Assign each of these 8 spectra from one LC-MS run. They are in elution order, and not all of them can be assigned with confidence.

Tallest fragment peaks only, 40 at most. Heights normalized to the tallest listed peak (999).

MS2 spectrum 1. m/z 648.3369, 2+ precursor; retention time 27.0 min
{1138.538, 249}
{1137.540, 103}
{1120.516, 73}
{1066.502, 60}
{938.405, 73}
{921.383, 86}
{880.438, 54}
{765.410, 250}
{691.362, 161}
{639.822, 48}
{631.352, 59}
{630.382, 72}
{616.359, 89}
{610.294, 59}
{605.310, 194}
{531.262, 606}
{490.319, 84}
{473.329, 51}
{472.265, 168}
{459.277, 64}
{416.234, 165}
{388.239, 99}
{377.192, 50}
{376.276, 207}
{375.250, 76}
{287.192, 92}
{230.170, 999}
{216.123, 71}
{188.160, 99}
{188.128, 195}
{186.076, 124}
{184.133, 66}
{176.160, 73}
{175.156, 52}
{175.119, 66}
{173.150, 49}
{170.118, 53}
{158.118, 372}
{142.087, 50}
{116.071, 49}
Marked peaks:
whole tag 230.170
b3+ 531.262
y4+ 765.410
y1+ 376.276
b2+ 416.234
y3-NH3+ 691.362
a2+ 388.239
b1+ 287.192
y2+ 490.319
y5+ 880.438
parent-NH3++ 639.822
Candidate peptides:
1. (tmt)-GEDGW(diox)NK(tmt)	very likely
PTMs: a TMT 6/10/11-plex tag on the N-terminus, dioxidation on W5 and a TMT 6/10/11-plex tag on K7
Calculated mass: 1294.6559 Da
Error: +2.6 ppm
Protein's organism: Mus musculus
Observed mass: 1294.659 Da

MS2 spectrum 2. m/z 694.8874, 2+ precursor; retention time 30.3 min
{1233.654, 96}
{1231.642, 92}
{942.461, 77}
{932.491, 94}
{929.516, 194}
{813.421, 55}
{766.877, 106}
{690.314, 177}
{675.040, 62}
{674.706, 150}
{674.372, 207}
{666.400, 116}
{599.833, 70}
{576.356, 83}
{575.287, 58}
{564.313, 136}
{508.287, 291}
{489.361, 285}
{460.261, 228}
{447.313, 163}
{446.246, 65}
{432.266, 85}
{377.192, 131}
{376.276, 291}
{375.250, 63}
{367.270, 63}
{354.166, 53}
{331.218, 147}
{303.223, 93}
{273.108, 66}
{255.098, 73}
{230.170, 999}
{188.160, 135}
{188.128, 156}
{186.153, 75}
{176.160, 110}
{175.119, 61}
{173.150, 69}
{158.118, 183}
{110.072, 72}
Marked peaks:
whole tag 230.170
y1+ 376.276
b2+ 460.261
y6+ 929.516
y2+ 447.313
b1+ 331.218
a1+ 303.223
a2+ 432.266
y3+ 576.356
b6+ 942.461
b5+ 813.421
internal EE(-h2o)L 354.166
Candidate peptides:
1. (tmt)-TEE(-h2o)LEEAK(tmt)	toss-up
2. (tmt)-TEELE(-h2o)EAK(tmt)	toss-up
The peaks do not settle the modification site.
Observed mass: 1387.760 Da

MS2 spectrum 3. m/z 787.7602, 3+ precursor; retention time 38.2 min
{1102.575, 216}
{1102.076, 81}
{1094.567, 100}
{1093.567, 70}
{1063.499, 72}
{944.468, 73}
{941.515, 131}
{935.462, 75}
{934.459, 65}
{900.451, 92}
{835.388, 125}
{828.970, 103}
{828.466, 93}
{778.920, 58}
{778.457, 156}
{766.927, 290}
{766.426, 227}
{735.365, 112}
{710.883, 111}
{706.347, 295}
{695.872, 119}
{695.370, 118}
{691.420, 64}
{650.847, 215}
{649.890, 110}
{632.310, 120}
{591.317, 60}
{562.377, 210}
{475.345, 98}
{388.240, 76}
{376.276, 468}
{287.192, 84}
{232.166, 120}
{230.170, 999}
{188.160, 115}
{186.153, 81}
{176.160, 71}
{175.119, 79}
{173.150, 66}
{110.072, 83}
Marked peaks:
whole tag 230.170
y1+ 376.276
b7+ 941.515
immonium H 110.072
y16++ 944.468
Candidate peptides:
1. (tmt)-LEGGQQVGM(ox)HSRGTQTAK(tmt) picked at isotope +2	toss-up
2. (tmt)-HIC(cam)AVSHGAQVSALRQELR	long shot
The fragments do not clearly separate these candidates.
Observed mass: 2360.259 Da (M+2 peak)

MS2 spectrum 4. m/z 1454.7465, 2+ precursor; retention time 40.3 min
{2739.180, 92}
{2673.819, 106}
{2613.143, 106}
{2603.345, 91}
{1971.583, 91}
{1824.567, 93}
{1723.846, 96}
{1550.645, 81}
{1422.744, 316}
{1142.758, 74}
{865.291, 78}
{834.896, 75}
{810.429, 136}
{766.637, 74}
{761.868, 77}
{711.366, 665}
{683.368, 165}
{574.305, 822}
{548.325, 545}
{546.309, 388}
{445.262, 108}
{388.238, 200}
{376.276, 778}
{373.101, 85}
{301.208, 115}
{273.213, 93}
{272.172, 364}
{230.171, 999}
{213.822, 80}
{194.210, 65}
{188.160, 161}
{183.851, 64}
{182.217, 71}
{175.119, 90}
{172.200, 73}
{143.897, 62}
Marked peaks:
whole tag 230.171
b4+ 574.305
y1+ 376.276
b5+ 711.366
y3+ 548.325
a4+ 546.309
b2+ 388.238
a5+ 683.368
b6+ 810.429
b1+ 301.208
b3+ 445.262
a1+ 273.213
b12-H2O++ 761.868
Candidate peptides:
1. (tmt)-ASGEHVTEEEIESLM(ox)K(tmt)DGDK(tmt) picked at isotope +1	very likely
PTMs: a TMT 6/10/11-plex tag on the N-terminus, oxidation on M15, a TMT 6/10/11-plex tag on K16 and a TMT 6/10/11-plex tag on K20
Calculated mass: 2906.4788 Da
Protein's organism: Mus musculus
Observed mass: 2907.478 Da (M+1 peak)

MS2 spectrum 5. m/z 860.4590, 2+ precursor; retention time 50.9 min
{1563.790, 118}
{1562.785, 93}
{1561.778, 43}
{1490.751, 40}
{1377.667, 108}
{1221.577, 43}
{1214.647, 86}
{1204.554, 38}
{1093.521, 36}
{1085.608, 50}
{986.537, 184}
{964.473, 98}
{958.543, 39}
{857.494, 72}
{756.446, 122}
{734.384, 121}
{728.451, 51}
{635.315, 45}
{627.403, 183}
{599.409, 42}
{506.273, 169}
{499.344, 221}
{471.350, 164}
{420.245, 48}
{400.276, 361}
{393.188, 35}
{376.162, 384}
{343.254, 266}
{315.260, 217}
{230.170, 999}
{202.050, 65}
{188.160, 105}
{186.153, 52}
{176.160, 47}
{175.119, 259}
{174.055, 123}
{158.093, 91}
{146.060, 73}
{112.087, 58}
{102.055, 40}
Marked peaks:
whole tag 230.170
y2-NH3+ 376.162
b2+ 400.276
b1+ 343.254
y1+ 175.119
b3+ 499.344
a1+ 315.260
b7+ 986.537
b4+ 627.403
y3+ 506.273
a3+ 471.350
b5+ 756.446
y5+ 734.384
y11+ 1377.667
y7+ 964.473
y1-NH3+ 158.093
b9+ 1214.647
b6+ 857.494
immonium R-NH3 112.087
a5+ 728.451
b8+ 1085.608
y4+ 635.315
y9+ 1221.577
a4+ 599.409
immonium E 102.055
a7+ 958.543
y9-NH3+ 1204.554
y8+ 1093.521
y2+ 393.188
Candidate peptides:
1. (tmt)-LGVQETEVEIW(diox)R	very likely
PTMs: a TMT 6/10/11-plex tag on the N-terminus and dioxidation on W11
Calculated mass: 1718.9042 Da
Error: -0.4 ppm
Protein's organism: Mus musculus
Observed mass: 1718.903 Da

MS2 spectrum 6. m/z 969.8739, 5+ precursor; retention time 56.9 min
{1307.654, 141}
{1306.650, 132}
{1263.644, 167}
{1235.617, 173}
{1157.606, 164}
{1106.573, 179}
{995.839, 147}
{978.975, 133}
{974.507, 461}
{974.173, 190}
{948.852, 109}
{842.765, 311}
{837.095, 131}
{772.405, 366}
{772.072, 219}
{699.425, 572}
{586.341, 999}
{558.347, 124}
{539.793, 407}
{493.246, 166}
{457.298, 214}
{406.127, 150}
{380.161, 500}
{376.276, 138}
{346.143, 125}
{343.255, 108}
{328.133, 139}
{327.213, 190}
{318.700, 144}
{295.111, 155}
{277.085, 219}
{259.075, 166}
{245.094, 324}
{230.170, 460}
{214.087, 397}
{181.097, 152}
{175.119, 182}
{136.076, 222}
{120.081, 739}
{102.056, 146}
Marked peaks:
b3+ 586.341
immonium F 120.081
b4+ 699.425
whole tag 230.170
y17+++ iso1 772.405
y19+++ 842.765
immonium Y 136.076
internal M(ox)E 277.085
y17+++ 772.072
b2+ 457.298
y1+ 175.119
b7-H2O+ 1106.573
b8-H2O+ 1235.617
y19++ 1263.644
internal M(ox)E-H2O 259.075
y17++ 1157.606
internal FM(ox) 295.111
internal M(ox)EE 406.127
immonium E 102.056
b9-H2O+ iso1 1307.654
y16++ 978.975
b9-H2O+ 1306.650
a3+ 558.347
b1+ 343.255
Candidate peptides:
1. (tmt)-LNEIDFYEAFM(ox)EEPMTIPDK(tmt)PNSEEEIVSFVEEHRR picked at isotope +1	long shot
Observed mass: 4844.333 Da (M+1 peak)

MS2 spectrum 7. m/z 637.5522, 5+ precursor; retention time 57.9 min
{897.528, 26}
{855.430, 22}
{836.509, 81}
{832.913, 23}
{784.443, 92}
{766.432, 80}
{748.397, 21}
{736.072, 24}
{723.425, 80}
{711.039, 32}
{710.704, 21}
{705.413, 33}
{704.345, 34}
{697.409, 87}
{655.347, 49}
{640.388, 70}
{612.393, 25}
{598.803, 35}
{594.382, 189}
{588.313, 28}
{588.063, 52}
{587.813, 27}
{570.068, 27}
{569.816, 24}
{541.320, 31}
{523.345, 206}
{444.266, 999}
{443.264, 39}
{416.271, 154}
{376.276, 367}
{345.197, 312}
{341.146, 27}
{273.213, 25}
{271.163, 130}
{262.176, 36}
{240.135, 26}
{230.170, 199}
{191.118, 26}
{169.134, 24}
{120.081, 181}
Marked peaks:
b2+ 444.266
y1+ 376.276
b1+ 345.197
y2+ 523.345
whole tag 230.170
y3+ 594.382
immonium F 120.081
a2+ 416.271
b6+ 784.443
b5+ 697.409
y5+ 836.509
y4+ 723.425
b6-H2O+ 766.432
b4+ 640.388
y2++ 262.176
y4-H2O+ 705.413
b3+ 541.320
b7+ 897.528
a4+ 612.393
Candidate peptides:
1. (tmt)-DVPVGSIIC(cam)ITVEK(tmt)PQDIEAFK(tmt), carrying a calcium ion in place of two protons (+37.947 Da) at an undetermined site	very likely
Protein's organism: Mus musculus
Observed mass: 3182.725 Da

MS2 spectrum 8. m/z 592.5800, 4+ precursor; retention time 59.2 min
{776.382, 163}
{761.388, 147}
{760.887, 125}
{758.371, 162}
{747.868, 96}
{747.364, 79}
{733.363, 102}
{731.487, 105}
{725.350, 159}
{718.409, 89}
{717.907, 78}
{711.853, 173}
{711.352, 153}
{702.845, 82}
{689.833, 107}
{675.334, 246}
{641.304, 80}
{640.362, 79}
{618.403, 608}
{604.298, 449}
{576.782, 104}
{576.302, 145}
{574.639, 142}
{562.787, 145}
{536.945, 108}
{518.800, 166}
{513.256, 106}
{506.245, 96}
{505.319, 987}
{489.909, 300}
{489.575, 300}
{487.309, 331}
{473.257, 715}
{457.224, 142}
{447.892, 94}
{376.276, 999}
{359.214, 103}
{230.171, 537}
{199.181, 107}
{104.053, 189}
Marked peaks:
y1+ 376.276
y2+ 505.319
b2+ 473.257
y3+ 618.403
whole tag 230.171
b3+ 604.298
y2-H2O+ 487.309
b4+ 675.334
immonium M 104.053
b5+ 776.382
b5-H2O+ 758.371
a3+ 576.302
y4+ 731.487
b1+ 359.214
Candidate peptides:
1. (tmt)-ENMATLTVLEPAVIIEK(tmt) and a calcium ion in place of two protons (+37.947 Da), position not fixed by the fragments	very likely
Protein's organism: Mus musculus
Observed mass: 2366.291 Da

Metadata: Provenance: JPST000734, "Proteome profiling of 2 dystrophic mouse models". The sample comes from Mus musculus. Sample details: strain: C57BL/6 background; material: tibialis anterior muscle; health: mixed: healthy and Duchenne muscular dystrophy models; time: 16 weeks of age; multiplexed genotypes: wild type, mdx, mdx52 (3 mice each); fraction: IEF fraction 35. The digestion used trypsin. MS2 spectra: HCD, acquired on Q Exactive.